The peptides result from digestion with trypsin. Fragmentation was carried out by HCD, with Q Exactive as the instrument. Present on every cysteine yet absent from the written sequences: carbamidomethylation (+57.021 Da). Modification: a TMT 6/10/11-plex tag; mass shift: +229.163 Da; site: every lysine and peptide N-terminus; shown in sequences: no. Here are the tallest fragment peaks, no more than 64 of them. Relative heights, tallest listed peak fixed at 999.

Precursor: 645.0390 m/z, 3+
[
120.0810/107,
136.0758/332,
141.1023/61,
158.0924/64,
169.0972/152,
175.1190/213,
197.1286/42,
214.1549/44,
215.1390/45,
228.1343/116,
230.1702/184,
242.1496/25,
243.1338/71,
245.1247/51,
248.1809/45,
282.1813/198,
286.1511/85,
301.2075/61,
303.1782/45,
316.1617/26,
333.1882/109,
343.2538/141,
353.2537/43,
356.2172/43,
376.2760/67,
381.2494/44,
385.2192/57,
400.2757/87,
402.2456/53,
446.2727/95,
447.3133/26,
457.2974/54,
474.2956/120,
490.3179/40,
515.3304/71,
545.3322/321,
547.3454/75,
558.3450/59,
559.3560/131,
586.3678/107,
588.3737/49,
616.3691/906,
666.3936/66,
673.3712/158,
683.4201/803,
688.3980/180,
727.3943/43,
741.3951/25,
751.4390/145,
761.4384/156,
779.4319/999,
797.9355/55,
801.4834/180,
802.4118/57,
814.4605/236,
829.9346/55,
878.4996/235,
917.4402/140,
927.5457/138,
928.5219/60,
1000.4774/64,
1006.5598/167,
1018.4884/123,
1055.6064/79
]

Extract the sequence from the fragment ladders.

The uncharged mass of the precursor at m/z 645.0390 (3+) is 1932.095 Da.

y series | from C-terminus | start H2O + H+ (19.018):
y1 175.1190: +156.1012 = R
y2 303.1782: +128.0592 = Q
y3 402.2456: +99.0674 = V
y4 515.3304: +113.0848 = L/I
y5 586.3678: +71.0374 = A
y6 683.4201: +97.0523 = P
y7 814.4605: +131.0404 = M
y8 927.5457: +113.0852 = L/I
y9 1055.6064: +128.0607 = Q
From the last y ion to the intact peptide (MH+): 877.50 = a stretch of undetermined residues

b series, N-terminal residue first, counted from a proton (1.007):
b1 343.2538: +342.2465 = L/I with the terminal +229.16
b2 474.2956: +131.0418 = M
b3 545.3322: +71.0366 = A
b4 616.3691: +71.0369 = A
b5 779.4319: +163.0628 = Y
b6 878.4996: +99.0677 = V
b7 1006.5598: +128.0602 = Q

Peptide match LMAAYVQLMPALVQR; calc. mass 1932.089 Da. The mass differences alone cannot distinguish L from I.

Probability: 99%
Ions assigned: y1 175.1190 | y2 303.1782 | y3 402.2456 | y4 515.3304 | y5 586.3678 | y6 683.4201 | y7 814.4605 | y8 927.5457 | y9 1055.6064 | b1 343.2538 | b2 474.2956 | b3 545.3322 | b4 616.3691 | b5 779.4319 | b6 878.4996 | b7 1006.5598 | y1-NH3 158.0924 | y2-NH3 286.1511 | y3-NH3 385.2192 | y6-NH3 666.3936 | a4 588.3737 | a5 751.4390 | internal-PA-CO 141.1023 | internal-PA 169.0972 | internal-QL-CO 214.1549 | internal-VQ 228.1343 | internal-QL 242.1496 | internal-PAL 282.1813 | internal-PALV 381.2494 | imm. Y 136.0758 | cleaved tag 230.1702